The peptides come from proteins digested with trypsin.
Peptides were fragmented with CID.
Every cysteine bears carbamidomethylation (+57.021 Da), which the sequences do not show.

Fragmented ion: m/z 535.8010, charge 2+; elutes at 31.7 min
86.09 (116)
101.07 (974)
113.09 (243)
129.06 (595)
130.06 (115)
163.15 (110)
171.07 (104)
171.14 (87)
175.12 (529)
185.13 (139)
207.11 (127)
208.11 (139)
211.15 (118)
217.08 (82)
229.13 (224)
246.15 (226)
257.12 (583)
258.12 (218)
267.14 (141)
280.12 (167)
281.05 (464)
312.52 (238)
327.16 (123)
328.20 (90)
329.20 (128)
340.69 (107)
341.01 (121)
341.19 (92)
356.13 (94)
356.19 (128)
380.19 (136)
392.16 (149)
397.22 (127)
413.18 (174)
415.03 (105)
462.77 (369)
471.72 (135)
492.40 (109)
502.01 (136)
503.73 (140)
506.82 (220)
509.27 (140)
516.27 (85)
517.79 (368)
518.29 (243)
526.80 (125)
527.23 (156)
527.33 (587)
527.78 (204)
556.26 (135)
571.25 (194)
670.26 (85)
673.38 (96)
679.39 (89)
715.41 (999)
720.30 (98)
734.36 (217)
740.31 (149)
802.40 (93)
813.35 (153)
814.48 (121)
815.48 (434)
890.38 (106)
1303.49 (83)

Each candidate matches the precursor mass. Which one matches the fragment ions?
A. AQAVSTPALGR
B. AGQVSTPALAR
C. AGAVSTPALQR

B
Matched b and y ions by option: 1 for A, 8 for B and 2 for C.

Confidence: very strong, 99%
Peak identities:
- 175.12: y1
- 246.15: y2
- 527.33: y5
- 715.41: y7
- 814.48: y8
- 129.06: b2
- 257.12: b3
- 356.19: b4
- 462.77: y9-18^2+
- 101.07: a2
- 229.13: a3
- 328.20: a4
- 526.80: precursor-18^2+
- 86.09: imm. L/I